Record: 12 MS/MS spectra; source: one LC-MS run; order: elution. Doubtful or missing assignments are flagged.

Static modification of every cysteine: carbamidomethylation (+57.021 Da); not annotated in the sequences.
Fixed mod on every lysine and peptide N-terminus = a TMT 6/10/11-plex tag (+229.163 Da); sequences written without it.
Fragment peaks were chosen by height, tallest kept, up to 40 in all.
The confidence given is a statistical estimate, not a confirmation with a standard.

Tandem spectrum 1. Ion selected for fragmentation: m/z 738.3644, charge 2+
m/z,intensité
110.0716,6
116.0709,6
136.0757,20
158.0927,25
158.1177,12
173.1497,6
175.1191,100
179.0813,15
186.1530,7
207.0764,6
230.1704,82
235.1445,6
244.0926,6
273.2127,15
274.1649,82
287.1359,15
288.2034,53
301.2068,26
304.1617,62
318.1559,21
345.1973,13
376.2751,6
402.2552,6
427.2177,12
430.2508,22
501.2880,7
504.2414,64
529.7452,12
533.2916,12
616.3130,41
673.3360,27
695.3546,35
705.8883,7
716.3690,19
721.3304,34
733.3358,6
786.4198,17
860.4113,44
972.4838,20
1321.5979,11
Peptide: AEADGLADAEER
Certainty: 0.99
Elemental formula: C57[13C]4H99N16[15N]O25 | Precursor mass error: +2.7 ppm | Intensity explained: 59% | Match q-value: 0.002 | Source protein: Myosin-4 (Myh4, Q5SX39) | Order not fixed by the main ion series: A7-D8, A9-E10
Labelled peaks:
175.12: y1
304.16: y2
504.24: y4
860.41: y8
301.21: b1
430.25: b2
501.29: b3
616.31: b4
673.34: b5
786.42: b6
972.48: b8
158.09: y1-NH3
287.14: y2-NH3
273.21: a1
402.26: a2
244.09: internal-ADG
230.17: tag ion

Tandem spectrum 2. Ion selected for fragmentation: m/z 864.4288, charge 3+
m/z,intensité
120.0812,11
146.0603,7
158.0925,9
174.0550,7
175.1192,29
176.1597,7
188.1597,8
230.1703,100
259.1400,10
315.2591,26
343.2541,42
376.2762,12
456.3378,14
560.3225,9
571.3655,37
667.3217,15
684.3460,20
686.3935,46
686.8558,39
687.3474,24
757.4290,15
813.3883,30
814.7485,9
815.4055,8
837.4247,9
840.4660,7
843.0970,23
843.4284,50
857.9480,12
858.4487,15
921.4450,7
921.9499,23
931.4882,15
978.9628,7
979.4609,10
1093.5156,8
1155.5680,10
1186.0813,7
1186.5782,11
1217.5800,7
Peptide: LLDDAM(+15.99)EADKSDEW(+3.99)FATR
Certainty: 0.85
Alternative assignments: something unlisted [0.15]
Elemental formula: C106[13C]8H177N25[15N]2O39S | Precursor mass error: +0.7 ppm | Intensity explained: 72% | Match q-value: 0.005 | Source protein: Glyoxalase domain-containing protein 4 (Glod4, Q9CPV4) | Order not fixed by the main ion series: M6-D9, K10-D12, W14-T17
Labelled peaks:
175.12: y1
684.35: y5
813.39: y6
686.86: y9²⁺
343.25: b1
456.34: b2
571.37: b3
686.39: b4
757.43: b5
158.09: y1-NH3
259.14: y2-NH3
667.32: y5-NH3
840.47: b6-CH4SO
1155.57: b9-CH4SO
315.26: a1
843.10: parent-CH4SO³⁺
560.32: internal-DKS
120.08: imm F
230.17: tag ion
843.43: parent-CH4SO³⁺+i

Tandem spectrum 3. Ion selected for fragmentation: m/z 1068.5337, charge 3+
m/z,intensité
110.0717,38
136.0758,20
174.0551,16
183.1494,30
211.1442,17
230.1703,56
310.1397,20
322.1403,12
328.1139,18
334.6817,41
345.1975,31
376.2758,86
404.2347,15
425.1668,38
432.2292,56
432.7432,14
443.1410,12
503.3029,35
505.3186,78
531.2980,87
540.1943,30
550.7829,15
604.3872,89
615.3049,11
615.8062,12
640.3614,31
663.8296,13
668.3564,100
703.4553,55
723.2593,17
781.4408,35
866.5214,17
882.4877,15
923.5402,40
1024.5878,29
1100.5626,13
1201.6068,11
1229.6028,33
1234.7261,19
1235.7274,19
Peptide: DSVHLTW(+31.99)EPPDDDGGSPLTGYVVEK
Certainty: 0.90
Elemental formula: C136[13C]8H217N31[15N]2O49 | Precursor mass error: +2.5 ppm | Intensity explained: 98% | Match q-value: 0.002 | Source protein: Titin (Ttn, A2ASS6) | Order not fixed by the main ion series: P10-S16, P17-L18
Labelled peaks:
376.28: y1
505.32: y2
604.39: y3
703.46: y4
866.52: y5
923.54: y6
1024.59: y7
1234.73: y9
345.20: b1
432.23: b2
531.30: b3
668.36: b4
334.68: b4²⁺
781.44: b5
882.49: b6
1100.56: b7
550.78: b7²⁺
1229.60: b8
615.30: b8²⁺
663.83: b9²⁺
432.74: b6-H2O²⁺
404.23: a2
503.30: a3
640.36: a4
1201.61: a8
183.15: internal-PL-CO
211.14: internal-PL
310.14: internal-PPD
322.14: internal-TGY
328.11: internal-PDD
425.17: internal-PPDD
443.14: internal-PDDD
540.19: internal-PPDDD
110.07: imm H
136.08: imm Y
230.17: tag ion
615.81: b8²⁺+i
1235.73: y9+i

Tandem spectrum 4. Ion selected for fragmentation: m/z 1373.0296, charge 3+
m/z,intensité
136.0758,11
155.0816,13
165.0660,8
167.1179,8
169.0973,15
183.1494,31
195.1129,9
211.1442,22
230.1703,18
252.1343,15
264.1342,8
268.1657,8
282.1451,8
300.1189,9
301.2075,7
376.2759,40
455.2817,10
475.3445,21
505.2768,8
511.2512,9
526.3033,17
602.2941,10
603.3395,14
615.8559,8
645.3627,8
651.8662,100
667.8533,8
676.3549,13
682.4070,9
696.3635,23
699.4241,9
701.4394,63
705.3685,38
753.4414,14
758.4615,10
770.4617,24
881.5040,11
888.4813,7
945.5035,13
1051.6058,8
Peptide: AM(+15.99)AINAAGIGPPSEPSDPAVAGDPIYPP(+15.99)GPPSCPEVK
Certainty: 0.30
Alternative assignments: something unlisted [0.70]
Labelled peaks:
376.28: y1
475.34: y2
701.44: y4
705.37: y11²⁺
301.21: b1
888.48: b7
945.50: b8
696.36: y11-H2O²⁺
455.28: b3-CH4SO
682.41: b5-CH4SO
753.44: b6-CH4SO
881.50: b8-CH4SO
1051.61: b10-CH4SO
252.13: internal-GPP
264.13: internal-PPS-H2O
268.17: internal-IGP
282.15: internal-PPS
300.12: internal-PSD
511.25: internal-PAVAGD
136.08: imm Y
230.17: tag ion

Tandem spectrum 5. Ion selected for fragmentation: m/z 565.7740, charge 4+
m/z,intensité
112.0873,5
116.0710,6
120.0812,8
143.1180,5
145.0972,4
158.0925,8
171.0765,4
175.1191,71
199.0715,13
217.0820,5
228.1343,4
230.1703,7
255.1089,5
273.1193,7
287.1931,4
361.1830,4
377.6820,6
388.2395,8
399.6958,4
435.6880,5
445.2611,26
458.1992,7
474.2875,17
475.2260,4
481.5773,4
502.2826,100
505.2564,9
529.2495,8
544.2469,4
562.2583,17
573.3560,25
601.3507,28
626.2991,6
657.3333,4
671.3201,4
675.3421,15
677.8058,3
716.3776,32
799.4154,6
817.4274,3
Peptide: GTGGVDTAAVGAVFDISNADR with a calcium ion in place of two protons (+37.947 Da); the site is not settled
Certainty: 0.90
Source protein: Creatine kinase M-type (Ckm, P07310)
Labelled peaks:
175.12: y1
361.18: y3
475.23: y4
562.26: y5
675.34: y6
287.19: b1
388.24: b2
445.26: b3
502.28: b4
601.35: b5
716.38: b6
817.43: b7
158.09: y1-NH3
273.12: y2-NH3
458.20: y4-NH3
544.25: y5-H2O
657.33: y6-H2O
677.81: y13-H2O²⁺
799.42: b7-H2O
474.29: a4
573.36: a5
199.07: internal-DT-H2O
217.08: internal-DT
228.13: internal-AVG
112.09: imm R-NH3
120.08: imm F
230.17: tag ion

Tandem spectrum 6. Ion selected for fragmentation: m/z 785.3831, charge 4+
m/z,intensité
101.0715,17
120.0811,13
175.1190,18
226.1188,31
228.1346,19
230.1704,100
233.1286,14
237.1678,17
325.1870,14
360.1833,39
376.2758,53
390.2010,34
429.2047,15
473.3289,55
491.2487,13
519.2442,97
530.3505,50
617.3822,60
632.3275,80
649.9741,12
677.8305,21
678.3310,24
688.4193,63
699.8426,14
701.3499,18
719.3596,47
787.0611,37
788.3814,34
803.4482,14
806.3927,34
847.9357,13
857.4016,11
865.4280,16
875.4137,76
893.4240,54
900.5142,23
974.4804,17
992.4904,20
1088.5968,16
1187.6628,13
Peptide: CELSSSVQTDINLPYLTM(+15.99)DASGPK and a calcium ion in place of two protons (+37.947 Da), position not fixed by the fragments
Certainty: 0.85
Alternative assignments: CELSSSVQTDINLP(+15.99)YLTMDASGPK with a calcium ion in place of two protons (+37.947 Da) (unlocalised) [0.05]
Too few site-determining ions to place the modification firmly.
Source protein: Stress-70 protein, mitochondrial (Hspa9, P38647)
Labelled peaks under the best match:
376.28: y1
473.33: y2
237.17: y2²⁺
530.35: y3
617.38: y4
688.42: y5
788.38: y12²⁺
390.20: b1
519.24: b2
632.33: b3
719.36: b4
806.39: b5
893.42: b6
992.49: b7
701.35: b4-H2O
875.41: b6-H2O
974.48: b7-H2O
491.25: a2
865.43: a6
228.13: internal-VQ
325.19: internal-NLP
101.07: imm Q
230.17: tag ion

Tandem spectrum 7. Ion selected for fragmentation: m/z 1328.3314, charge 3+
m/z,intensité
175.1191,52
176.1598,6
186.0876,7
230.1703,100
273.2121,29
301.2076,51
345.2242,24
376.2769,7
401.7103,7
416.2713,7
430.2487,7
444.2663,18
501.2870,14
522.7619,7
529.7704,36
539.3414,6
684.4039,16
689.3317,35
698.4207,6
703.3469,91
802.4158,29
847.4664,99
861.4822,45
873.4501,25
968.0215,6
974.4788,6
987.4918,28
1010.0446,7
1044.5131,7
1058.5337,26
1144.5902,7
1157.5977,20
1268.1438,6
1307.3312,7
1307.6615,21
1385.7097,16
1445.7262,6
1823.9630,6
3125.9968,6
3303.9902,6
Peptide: AE(+14.02)GSDVANAVLDGADCIM(+15.99)LSGETAKGDYPLEAVR
Certainty: 0.40
Alternative assignments: something unlisted [0.60]
Labelled peaks:
175.12: y1
345.22: y3
684.40: y6
847.47: y7
968.02: y16²⁺
301.21: b1
444.27: b2
501.29: b3
703.35: b5
802.42: b6
873.45: b7
987.49: b8
1058.53: b9
1157.60: b10
1385.71: b12
273.21: a1
416.27: a2
186.09: internal-AN
230.17: tag ion

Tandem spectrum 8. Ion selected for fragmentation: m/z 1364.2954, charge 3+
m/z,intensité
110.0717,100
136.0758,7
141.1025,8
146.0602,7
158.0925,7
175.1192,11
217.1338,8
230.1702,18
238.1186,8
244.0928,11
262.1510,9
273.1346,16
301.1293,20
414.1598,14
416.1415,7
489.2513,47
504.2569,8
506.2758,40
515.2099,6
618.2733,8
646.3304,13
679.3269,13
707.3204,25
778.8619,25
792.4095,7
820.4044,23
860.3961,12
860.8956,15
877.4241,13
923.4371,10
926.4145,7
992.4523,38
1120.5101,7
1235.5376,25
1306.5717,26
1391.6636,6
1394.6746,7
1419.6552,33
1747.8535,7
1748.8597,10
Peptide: GSDW(+31.99)LGDQDAIHYM(+15.99)TEQAPASVVELENYGMPFSR
Certainty: 0.30
Alternative assignments: GSDW(+31.99)LGDQDAIHYMTEQAP(+15.99)ASVVELENYGMPFSR [0.05]; something unlisted [0.65]
Too few site-determining ions to place the modification firmly.
Labelled peaks under the best match:
175.12: y1
262.15: y2
506.28: y4
489.25: b3
707.32: b4
820.40: b5
877.42: b6
992.45: b7
1120.51: b8
1235.54: b9
1306.57: b10
1419.66: b11
778.86: b12²⁺
860.40: b13²⁺
158.09: y1-NH3
679.33: a4
792.41: a5
1391.66: a11
244.09: internal-DQ
273.13: internal-HY-CO
301.13: internal-HY
416.14: internal-GDQD
110.07: imm H
136.08: imm Y
230.17: tag ion
860.90: b13²⁺+i

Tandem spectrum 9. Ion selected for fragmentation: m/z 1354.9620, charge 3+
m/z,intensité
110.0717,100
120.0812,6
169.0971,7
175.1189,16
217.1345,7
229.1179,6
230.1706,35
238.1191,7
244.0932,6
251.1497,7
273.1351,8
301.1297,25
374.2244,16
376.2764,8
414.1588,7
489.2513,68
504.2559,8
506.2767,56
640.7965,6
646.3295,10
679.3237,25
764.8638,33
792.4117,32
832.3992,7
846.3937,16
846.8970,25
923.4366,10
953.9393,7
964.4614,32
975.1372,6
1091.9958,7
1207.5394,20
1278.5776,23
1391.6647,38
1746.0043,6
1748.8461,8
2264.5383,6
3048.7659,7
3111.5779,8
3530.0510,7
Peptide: GSDW(+3.99)LGDQDAIHYMTEQAPASVVELENYGM(+15.99)PFSR
Certainty: 0.25
Alternative assignments: GSDW(+3.99)LGDQDAIHYM(+15.99)TEQAPASVVELENYGMPFSR [0.10]; something unlisted [0.65]
Too few site-determining ions to place the modification firmly.
Labelled peaks under the best match:
175.12: y1
506.28: y4
374.22: b2
489.25: b3
679.32: b4
792.41: b5
964.46: b7
1207.54: b9
1278.58: b10
1391.66: b11
764.86: b12²⁺
846.39: b13²⁺
646.33: y6-CH4SO
923.44: y8-CH4SO
953.94: b15-NH3²⁺
169.10: internal-AP
229.12: internal-VE
244.09: internal-DQ
251.15: internal-IH
273.14: internal-HY-CO
301.13: internal-HY
110.07: imm H
120.08: imm F
230.17: tag ion
846.90: b13²⁺+i

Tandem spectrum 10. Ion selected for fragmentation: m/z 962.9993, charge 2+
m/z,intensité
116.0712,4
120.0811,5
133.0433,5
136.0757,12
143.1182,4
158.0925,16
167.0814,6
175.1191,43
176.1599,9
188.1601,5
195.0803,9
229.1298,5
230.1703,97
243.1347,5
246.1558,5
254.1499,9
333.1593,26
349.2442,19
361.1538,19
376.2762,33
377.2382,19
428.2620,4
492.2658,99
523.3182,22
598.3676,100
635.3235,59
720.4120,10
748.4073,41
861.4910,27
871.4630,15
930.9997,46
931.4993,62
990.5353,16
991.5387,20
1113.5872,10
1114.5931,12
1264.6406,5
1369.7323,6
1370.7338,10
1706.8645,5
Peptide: FDE(+14.02)ILEASDGIM(+15.99)VAR
Certainty: 0.70
Alternative assignments: FD(+14.02)EILEASDGIM(+15.99)VAR [0.15]; something unlisted [0.15]
Too few site-determining ions to place the modification firmly.
Source protein: Pyruvate kinase PKM (Pkm, P52480)
Labelled peaks under the best match:
175.12: y1
246.16: y2
377.24: b1
492.27: b2
635.32: b3
748.41: b4
861.49: b5
990.54: b6
158.09: y1-NH3
229.13: y2-NH3
428.26: y4-CH4SO
598.37: y6-CH4SO
871.46: y9-CH4SO
1113.59: y11-CH4SO
1369.73: y13-CH4SO
349.24: a1
720.41: a4
931.00: parent-CH4SO²⁺
120.08: imm F
230.17: tag ion
931.50: parent-CH4SO²⁺+i
1114.59: y11-CH4SO+i

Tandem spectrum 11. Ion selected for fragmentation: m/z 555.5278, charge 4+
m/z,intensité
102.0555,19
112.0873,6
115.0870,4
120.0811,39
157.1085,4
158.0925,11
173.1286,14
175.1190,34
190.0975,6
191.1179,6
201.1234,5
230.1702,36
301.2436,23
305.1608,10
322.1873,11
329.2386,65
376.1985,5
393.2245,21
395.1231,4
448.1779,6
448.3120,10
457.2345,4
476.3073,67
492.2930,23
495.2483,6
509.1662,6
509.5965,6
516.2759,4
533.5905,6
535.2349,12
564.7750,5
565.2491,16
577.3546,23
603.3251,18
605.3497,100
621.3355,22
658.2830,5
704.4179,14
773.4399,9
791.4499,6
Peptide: VFEVSLADLQNDEVAFR, carrying a calcium ion in place of two protons (+37.947 Da) at an undetermined site
Certainty: 0.90
Labelled peaks:
175.12: y1
322.19: y2
393.22: y3
492.29: y4
621.34: y5
565.25: y9²⁺
658.28: y11²⁺
329.24: b1
476.31: b2
605.35: b3
704.42: b4
791.45: b5
157.11: y1-H2O
158.09: y1-NH3
305.16: y2-NH3
376.20: y3-NH3
603.33: y5-H2O
773.44: b5-H2O
301.24: a1
448.31: a2
577.35: a3
173.13: internal-SL-CO
201.12: internal-SL
509.17: internal-LQND(+37.95)
102.06: imm E
112.09: imm R-NH3
120.08: imm F
230.17: tag ion

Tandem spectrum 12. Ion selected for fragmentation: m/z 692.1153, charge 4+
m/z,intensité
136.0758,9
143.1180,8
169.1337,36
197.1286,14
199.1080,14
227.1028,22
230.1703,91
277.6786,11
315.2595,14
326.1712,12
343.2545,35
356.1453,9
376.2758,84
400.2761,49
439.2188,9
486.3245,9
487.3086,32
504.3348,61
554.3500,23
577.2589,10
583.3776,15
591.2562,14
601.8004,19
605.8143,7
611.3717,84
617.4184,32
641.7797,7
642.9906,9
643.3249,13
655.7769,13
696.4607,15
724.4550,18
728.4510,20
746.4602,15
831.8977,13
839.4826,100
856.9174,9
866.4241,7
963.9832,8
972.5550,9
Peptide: LGPGGLDPVEVYESLPEELQK plus a calcium ion in place of two protons (+37.947 Da), site not determined
Certainty: 0.90
Source protein: Hsp90 co-chaperone Cdc37 (Cdc37, Q61081)
Labelled peaks:
376.28: y1
504.33: y2
617.42: y3
746.46: y4
972.56: y6
963.98: y14²⁺
343.25: b1
400.28: b2
554.35: b4
611.37: b5
724.46: b6
839.48: b7
486.32: y2-H2O
487.31: y2-NH3
728.45: y4-H2O
856.92: y12-H2O²⁺
315.26: a1
583.38: a5
696.46: a6
169.13: internal-PV-CO
197.13: internal-PV
199.11: internal-PE-CO
227.10: internal-PE
326.17: internal-LDP
356.15: internal-PEE
136.08: imm Y
230.17: tag ion

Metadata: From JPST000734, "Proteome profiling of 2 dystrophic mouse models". Sample species: Mus musculus. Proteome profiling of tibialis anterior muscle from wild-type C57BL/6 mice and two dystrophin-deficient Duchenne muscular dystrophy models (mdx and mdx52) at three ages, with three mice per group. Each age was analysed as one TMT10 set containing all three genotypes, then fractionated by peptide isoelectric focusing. Digestion: trypsin. The mass spectrometer used was Q Exactive, with HCD as the fragmentation method.